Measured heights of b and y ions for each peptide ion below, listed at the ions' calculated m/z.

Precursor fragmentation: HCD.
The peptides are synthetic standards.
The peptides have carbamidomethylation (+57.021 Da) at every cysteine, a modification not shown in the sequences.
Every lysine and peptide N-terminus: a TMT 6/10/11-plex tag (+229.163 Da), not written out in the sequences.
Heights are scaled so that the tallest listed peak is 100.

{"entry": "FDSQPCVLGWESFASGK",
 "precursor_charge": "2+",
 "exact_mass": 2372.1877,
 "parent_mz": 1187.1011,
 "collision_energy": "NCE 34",
 "peak_mz": [707.356, 492.266, 1197.610, 825.467, 520.329, 1176.592, 1666.846, 591.366, 1063.508, 433.297, 579.298, 954.509, 1310.694, 964.440, 376.276, 377.239, 738.435, 1233.614, 1140.589, 1548.735, 804.409, 833.927, 1409.763, 1419.693, 1881.937, 1569.793, 1635.767, 1782.836, 1853.873],
 "int": [100, 69, 46, 35, 34, 30, 28, 26, 26, 25, 25, 24, 24, 16, 15, 14, 14, 12, 11, 6, 5, 5, 5, 5, 5, 3, 2, 1, 1],
 "ion": ["b4", "b2", "y9", "y6", "y3", "b8", "y13", "y4", "b7", "y2", "b3", "y7", "y10", "b6", "y1", "b1", "y5", "b9", "y8", "b11", "b5", "y13(2+)", "y11", "b10", "y15", "y12", "b12", "b13", "b14"]}

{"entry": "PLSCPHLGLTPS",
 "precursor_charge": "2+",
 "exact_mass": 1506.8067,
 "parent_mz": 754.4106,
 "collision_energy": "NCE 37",
 "peak_mz": [461.244, 546.297, 687.370, 203.103, 517.786, 602.839, 527.339, 440.307, 921.481, 304.150, 653.363, 1091.587, 784.422, 1034.565],
 "int": [100, 69, 25, 24, 23, 10, 7, 6, 6, 5, 3, 2, 1, 1],
 "ion": ["b6(2+)", "b8(2+)", "b4", "y2", "b7(2+)", "b9(2+)", "b3", "b2", "b6", "y3", "b10(2+)", "b8", "b5", "b7"]}

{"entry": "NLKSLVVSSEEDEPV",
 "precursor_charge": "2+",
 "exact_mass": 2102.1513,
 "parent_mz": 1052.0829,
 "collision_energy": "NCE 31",
 "peak_mz": [945.017, 880.480, 215.139, 606.908, 822.982, 758.461, 650.424, 1113.740, 1212.808, 993.543, 1014.671, 693.940, 814.555, 1889.027, 118.086, 344.213, 901.587, 1299.840, 1515.915, 1759.953],
 "int": [100, 82, 43, 18, 17, 12, 11, 11, 9, 7, 6, 5, 5, 4, 3, 2, 2, 2, 2, 2],
 "ion": ["b13(2+)", "y14(2+)", "y2", "b7(2+)", "b11(2+)", "b10(2+)", "b8(2+)", "b6", "b7", "b14(2+)", "b5", "b9(2+)", "b3", "b13", "y1", "b1", "b4", "b8", "b10", "y14"]}

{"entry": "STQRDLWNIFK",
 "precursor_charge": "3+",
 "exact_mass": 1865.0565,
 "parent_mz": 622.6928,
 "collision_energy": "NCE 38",
 "peak_mz": [523.344, 615.825, 409.222, 376.276, 750.471, 636.428, 672.367, 745.901, 936.550, 558.804, 317.202, 351.708, 465.764, 546.308, 775.438, 418.250, 817.437, 1049.635, 1230.643, 724.914, 1164.661, 660.885, 930.521, 318.718, 702.410, 1116.600, 1343.727],
 "int": [100, 65, 63, 58, 33, 32, 16, 11, 11, 10, 9, 9, 9, 9, 9, 7, 7, 6, 5, 4, 4, 3, 3, 2, 2, 1, 1],
 "ion": ["y2", "b8(2+)", "b5(2+)", "y1", "y4", "y3", "b9(2+)", "b10(2+)", "y5", "b7(2+)", "b1", "b4(2+)", "b6(2+)", "b3", "y10(2+)", "b2", "b5", "y6", "b8", "y9(2+)", "y7", "y8(2+)", "b6", "y3(2+)", "b4", "b7", "b9"]}

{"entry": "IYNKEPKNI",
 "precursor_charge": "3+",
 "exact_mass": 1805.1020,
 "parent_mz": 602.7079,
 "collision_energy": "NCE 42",
 "peak_mz": [700.456, 343.254, 553.834, 732.435, 602.361, 506.318, 620.361, 489.313, 829.498, 650.903, 593.882, 1106.661, 132.102, 977.618, 246.145],
 "int": [100, 66, 43, 37, 26, 22, 17, 15, 13, 12, 9, 5, 2, 2, 1],
 "ion": ["y4", "b1", "b5(2+)", "y8(2+)", "b6(2+)", "b2", "b3", "b4(2+)", "y5", "y7(2+)", "y6(2+)", "b5", "y1", "b4", "y2"]}

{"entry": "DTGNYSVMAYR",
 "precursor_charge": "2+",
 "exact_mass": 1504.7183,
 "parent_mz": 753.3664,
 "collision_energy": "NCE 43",
 "peak_mz": [175.119, 617.309, 345.197, 867.405, 1161.536, 780.373, 966.473, 726.360, 503.266, 338.182, 446.245, 540.260, 409.219, 889.424, 639.328, 1060.488, 1097.513],
 "int": [100, 78, 64, 62, 41, 38, 28, 18, 16, 13, 13, 13, 12, 10, 9, 9, 9],
 "ion": ["y1", "b4", "b1", "b6", "y10", "b5", "b7", "y6", "b3", "y2", "b2", "y4", "y3", "y7", "y5", "y9", "b8"]}